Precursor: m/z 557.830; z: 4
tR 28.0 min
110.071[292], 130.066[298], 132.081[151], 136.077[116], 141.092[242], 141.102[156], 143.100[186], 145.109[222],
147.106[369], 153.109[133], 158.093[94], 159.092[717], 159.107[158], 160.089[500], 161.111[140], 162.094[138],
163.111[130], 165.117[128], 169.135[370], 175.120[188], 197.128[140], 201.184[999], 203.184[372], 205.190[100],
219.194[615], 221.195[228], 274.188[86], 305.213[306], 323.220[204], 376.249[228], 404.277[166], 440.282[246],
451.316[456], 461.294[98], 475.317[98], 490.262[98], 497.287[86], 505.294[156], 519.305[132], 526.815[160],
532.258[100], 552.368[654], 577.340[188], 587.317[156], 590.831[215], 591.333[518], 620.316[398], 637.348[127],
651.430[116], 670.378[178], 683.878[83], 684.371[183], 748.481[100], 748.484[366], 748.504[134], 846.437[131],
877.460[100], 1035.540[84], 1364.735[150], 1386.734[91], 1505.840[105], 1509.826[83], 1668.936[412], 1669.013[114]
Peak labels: [(451.316, "y1"), (552.368, "y2"), (651.430, "y3"), (748.484, "y4"), (376.249, "b1"), (505.294, "b2"), (620.316, "b3"), (526.815, "b4++"), (591.333, "b5++"), (684.371, "b6++"), (159.092, "immonium W"), (305.213, "cleaved tag")]
Rank 1: [+304.2054]-AEDK[+304.2054]EWIPVTK[+304.2054] (high, 99%)
Mods: an iTRAQ 8-plex tag on the N-terminus, an iTRAQ 8-plex tag on K4 and an iTRAQ 8-plex tag on K11 | Chemical formula: C81[13C]21H166N23[15N]3O28 | Theoretical neutral mass: 2227.2980 Da | Bond coverage: 10 of 10 | Protein: Small ribosomal subunit protein uS5 (Rps2, P25444) | Organism: Mus musculus | Observed mass: 2227.291 Da | Residues whose order the peaks leave open: none

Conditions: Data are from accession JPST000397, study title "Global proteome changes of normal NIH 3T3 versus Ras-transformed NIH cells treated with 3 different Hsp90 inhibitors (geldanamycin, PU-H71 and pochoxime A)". The sample derives from Mus musculus. Enzyme: trypsin. The spectra were recorded on TripleTOF 5600.